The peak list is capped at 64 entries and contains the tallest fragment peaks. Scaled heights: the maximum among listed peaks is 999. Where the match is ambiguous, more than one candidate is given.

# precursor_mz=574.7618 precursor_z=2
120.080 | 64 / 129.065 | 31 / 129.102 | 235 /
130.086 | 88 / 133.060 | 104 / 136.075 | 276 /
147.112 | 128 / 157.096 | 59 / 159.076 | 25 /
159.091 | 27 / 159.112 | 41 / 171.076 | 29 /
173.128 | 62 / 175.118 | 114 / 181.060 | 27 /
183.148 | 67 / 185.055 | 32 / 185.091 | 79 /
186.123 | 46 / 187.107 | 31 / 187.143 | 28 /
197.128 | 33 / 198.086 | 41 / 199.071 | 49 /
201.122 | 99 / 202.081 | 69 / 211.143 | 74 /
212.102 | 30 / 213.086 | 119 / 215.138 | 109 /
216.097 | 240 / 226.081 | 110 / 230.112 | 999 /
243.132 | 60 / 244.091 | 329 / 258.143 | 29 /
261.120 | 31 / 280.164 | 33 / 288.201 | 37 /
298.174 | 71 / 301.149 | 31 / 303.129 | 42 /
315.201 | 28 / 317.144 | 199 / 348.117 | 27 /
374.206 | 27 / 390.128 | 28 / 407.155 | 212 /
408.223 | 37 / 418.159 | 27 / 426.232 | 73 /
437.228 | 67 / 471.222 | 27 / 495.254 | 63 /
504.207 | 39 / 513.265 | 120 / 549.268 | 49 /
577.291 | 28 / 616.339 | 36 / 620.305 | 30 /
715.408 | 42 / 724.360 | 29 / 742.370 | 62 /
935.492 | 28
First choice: NEYPLSQSPN (confidence 99%)
Chemical formula: C49H73N13O19 | Share of listed intensity explained: 66% | Bonds covered: 6 of 9 | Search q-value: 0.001 | From protein: Titin (Ttn, A2ASS6) | Protein positions: 7851-7860 | Species: Mus musculus | Measured neutral mass: 1147.509 Da | Cleavage: one end was not made by the enzyme | Stretches of unproven order: N1-E2, L5-Q7
Peak identities:
230.112,y2
244.091,b2
136.075,immonium Y
216.097,a2
407.155,b3
317.144,y3
513.265,internal-PLSQS
213.086,y2-NH3
226.081,b2-H2O
133.060,y1
201.122,internal-LS
185.091,internal-SP
211.143,internal-PL
426.232,internal-PLSQ
298.174,internal-PLS
183.148,internal-PL-CO
173.128,internal-LS-CO
742.370,y7
157.096,internal-SP-CO
303.129,internal-SQS
504.207,b4
280.164,internal-PLS-H2O
261.120,internal-YP
212.102,y2-H2O
724.360,y7-H2O
390.128,b3-NH3
374.206,internal-YPL

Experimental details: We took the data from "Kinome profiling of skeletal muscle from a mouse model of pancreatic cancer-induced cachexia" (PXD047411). The sample under study is from Mus musculus. The sample: strain: C57BL/6J; material: quadriceps muscle; extract: multiplexed kinase inhibitor bead enrichment. The proteins had been digested by trypsin. Mass spectrometer: Q Exactive HF. Fragmentation method: HCD.